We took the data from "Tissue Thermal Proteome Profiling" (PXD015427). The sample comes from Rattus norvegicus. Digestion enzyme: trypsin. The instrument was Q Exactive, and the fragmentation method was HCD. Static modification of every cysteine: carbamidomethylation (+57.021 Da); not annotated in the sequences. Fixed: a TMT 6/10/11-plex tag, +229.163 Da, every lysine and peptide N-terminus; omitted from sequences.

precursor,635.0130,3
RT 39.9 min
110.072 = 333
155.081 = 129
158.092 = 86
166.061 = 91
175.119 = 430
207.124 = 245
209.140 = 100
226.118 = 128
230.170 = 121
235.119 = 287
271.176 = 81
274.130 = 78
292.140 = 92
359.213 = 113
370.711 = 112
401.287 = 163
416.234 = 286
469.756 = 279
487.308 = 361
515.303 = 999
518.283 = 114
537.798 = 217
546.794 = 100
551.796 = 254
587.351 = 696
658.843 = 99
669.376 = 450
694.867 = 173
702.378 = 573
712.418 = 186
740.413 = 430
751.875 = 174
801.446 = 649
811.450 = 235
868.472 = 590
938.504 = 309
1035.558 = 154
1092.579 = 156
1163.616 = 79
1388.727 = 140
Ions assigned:
175.12,y1+ +R
401.29,y3+ +LL
587.35,y5+ +GE
702.38,y6+ +D
801.45,y7+ +V
938.50,y8+ +H
469.76,y8++
1035.56,y9+ +P
518.28,y9++
1092.58,y10+ +G
546.79,y10++
1163.62,y11+ +A
1388.73,y14+ +PGA
694.87,y14++
359.21,b1+ +E
416.23,b2+ +G
515.30,b3+ +V
669.38,b5+ +PG
740.41,b6+ +A
811.45,b7+ +A
868.47,b8+ +G
551.80,b10++ +PH
658.84,b12++ +VD
751.88,b14++ +GE
158.09,y1-NH3+
271.18,y2-NH3+
487.31,a3+
712.42,a6+
155.08,int(PG)
207.12,int(PH-CO)
226.12,int(PGA)
235.12,int(PH)
292.14,int(GPH)
110.07,imm. H
230.17,whole tag
Hits:
- EGVPGAAGPHVDGELLR	0.99
Mods: only the fixed ones | Chemical formula: C80[13C]4H136N23[15N]O26 | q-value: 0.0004 | Species: Rattus norvegicus | Observed mass: 1902.017 Da | Order not shown by the fragments: P4-G5, G13-E14